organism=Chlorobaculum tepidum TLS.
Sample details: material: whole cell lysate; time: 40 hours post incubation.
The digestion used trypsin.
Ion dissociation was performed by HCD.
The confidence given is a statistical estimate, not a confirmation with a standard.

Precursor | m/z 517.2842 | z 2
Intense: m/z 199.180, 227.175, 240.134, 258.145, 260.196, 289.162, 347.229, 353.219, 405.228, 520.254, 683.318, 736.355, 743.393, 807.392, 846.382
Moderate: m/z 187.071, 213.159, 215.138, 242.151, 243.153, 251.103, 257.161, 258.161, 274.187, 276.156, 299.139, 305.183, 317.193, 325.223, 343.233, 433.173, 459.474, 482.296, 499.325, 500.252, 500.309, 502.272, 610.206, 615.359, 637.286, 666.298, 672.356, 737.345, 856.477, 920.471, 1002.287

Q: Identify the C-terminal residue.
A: Lysine, K.

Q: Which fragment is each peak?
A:
| m/z | ion |
|---|---|
| 276.16 | y2 +EK |
| 637.29 | y5 +DM[Oxidation]V |
| 736.36 | y6 +V |
| 807.39 | y7 +A |
| 920.47 | y8 +L |
| 227.18 | b2 +LL |
| 258.15 | y2-18 |
| 672.36 | y6-64 |
| 743.39 | y7-64 |
| 856.48 | y8-64 |
| 199.18 | a2 |
| 433.17 | int AVDM[Oxidation] |

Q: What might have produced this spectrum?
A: LLAVDM[Oxidation]VEK
Match confidence: 99%

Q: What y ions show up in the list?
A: y2, y5, y6, y7 and y8.